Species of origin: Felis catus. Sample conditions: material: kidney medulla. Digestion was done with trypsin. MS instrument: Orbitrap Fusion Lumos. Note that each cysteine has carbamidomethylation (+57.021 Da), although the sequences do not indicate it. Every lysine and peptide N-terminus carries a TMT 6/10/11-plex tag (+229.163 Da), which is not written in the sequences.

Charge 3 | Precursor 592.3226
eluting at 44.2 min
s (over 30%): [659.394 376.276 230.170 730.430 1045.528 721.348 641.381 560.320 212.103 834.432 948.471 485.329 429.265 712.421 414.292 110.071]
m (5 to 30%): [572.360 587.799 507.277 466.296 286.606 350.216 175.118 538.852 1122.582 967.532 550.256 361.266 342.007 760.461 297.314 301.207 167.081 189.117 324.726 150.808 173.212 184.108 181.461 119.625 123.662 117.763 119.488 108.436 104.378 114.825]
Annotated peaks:
  175.12 y1
  184.11 internal PN-CO
  212.10 internal PN
  230.17 whole tag
  301.21 b1
  414.29 b2
  485.33 b3
  572.36 b4
  641.38 b5-H2O
  659.39 b5
  712.42 b6-H2O
  721.35 y6
  730.43 b6
  834.43 y7
  948.47 y8
  1045.53 y9
Top hit: ALASSAPNLQTETSR
Certainty: almost certain, 99%
Mods: only the fixed ones
Monoisotopic mass: 1773.9424 Da
Precursor error: +2.0 ppm
Bond coverage: 10 of 14
Order not fixed by the main ion series: Q10-S14